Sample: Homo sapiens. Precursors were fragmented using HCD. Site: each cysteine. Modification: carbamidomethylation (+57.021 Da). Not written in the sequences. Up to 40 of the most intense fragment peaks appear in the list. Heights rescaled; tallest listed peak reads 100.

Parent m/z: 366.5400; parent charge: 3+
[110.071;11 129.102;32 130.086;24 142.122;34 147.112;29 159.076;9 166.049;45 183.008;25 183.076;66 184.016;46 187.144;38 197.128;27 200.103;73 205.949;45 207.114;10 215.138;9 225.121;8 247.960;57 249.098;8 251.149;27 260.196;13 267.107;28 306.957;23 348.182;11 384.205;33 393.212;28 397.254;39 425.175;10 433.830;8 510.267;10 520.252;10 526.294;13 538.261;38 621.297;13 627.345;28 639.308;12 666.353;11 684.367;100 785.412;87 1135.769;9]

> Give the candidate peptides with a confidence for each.
AQITGTEHLK
Conf.: fairly high

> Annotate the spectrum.
mz,ion
147.112,y1
260.196,y2
397.254,y3
526.294,y4
627.345,y5
684.367,y6
785.412,y7
393.212,y7(2+)
200.103,b2
129.102,y1-18
130.086,y1-17
666.353,y6-18
384.205,y7-18(2+)
183.076,b2-17
159.076,internal TG
187.144,internal IT-28
197.128,internal IT-18
215.138,internal IT
249.098,internal EH-18
251.149,internal HL
267.107,internal EH
425.175,internal GTEH
110.071,immonium H

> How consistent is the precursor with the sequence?
Since the calculated m/z is 366.5365, the error works out to +9.5 ppm.

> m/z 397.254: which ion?
Identity of m/z 397.254: y3 - the last 3 residues (HLK), charge 1+.

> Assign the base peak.
m/z 684.367 represents y6, namely the last 6 residues (GTEHLK), charge 1+.